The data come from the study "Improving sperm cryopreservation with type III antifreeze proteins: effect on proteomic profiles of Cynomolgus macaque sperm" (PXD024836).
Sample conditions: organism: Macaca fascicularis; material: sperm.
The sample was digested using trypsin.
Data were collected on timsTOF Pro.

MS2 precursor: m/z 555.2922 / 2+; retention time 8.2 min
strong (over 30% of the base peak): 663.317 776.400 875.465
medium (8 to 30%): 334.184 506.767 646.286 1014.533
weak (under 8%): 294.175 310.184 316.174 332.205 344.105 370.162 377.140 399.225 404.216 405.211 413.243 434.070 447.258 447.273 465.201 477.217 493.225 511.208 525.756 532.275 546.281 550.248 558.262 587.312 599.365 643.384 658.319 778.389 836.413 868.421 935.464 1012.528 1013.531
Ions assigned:
| m/z | ion |
|---|---|
| 316.174 | b3-H2O |
| 334.184 | b3 |
| 404.216 | y3 |
| 447.273 | b4 |
| 506.767 | y8^2+ |
| 546.281 | precursor-H2O^2+ |
| 646.286 | y5-NH3 |
| 663.317 | y5 |
| 776.400 | y6 |
| 875.465 | y7 |
| 935.464 | b8 |
| 1012.528 | y8 |
Best match: PHVLC[Carbamidomethyl]VTQR
Certainty: almost certain
Modified residues: carbamidomethylation on C5
Molecular formula: C47H80N16O13S
Mass error: -10.2 ppm
Share of listed intensity explained: 69%
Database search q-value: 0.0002
Precursor neutral mass: 1108.570 Da
Peptide ends: one end was not made by the enzyme